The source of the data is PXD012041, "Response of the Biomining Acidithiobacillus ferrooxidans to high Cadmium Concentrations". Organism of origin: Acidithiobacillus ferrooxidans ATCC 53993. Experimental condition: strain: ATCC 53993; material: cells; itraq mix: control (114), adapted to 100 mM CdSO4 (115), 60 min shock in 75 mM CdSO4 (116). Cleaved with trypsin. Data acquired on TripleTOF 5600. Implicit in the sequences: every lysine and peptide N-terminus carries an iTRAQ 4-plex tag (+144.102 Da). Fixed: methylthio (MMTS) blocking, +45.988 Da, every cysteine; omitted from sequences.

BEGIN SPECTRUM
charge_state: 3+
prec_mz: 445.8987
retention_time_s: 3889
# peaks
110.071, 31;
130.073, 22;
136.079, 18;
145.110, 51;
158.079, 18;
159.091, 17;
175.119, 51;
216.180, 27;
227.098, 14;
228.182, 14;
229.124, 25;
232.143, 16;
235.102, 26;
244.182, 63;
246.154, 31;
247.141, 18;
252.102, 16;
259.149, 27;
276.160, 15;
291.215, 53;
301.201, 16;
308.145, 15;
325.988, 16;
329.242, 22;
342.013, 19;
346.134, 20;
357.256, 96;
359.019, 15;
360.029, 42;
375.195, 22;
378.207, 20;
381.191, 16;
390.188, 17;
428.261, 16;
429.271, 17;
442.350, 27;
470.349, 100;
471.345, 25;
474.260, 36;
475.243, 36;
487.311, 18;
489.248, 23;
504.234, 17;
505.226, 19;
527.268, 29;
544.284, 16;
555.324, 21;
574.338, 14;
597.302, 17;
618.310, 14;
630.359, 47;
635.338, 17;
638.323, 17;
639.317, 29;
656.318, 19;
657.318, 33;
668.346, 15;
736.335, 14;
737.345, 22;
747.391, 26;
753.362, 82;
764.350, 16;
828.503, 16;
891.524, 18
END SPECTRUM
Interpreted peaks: [(175.119, "y(1) +R"), (246.154, "y(2) +A"), (375.195, "y(3) +E"), (474.260, "y(4) +V"), (630.359, "y(6) +GV"), (259.149, "b(1) +N"), (390.188, "b(2) +M"), (504.234, "b(3) +N"), (229.124, "y(4)-NH3²⁺"), (555.324, "y(5)-H2O"), (159.091, "W immonium")]
Proposed peptide: NMNW[Oxidation]GVVEAR (tentative); alternatively NM[Oxidation]NWGVVEAR (speculative)
Positional isomers that this scan does not fully resolve.
Measured neutral mass: 1334.674 Da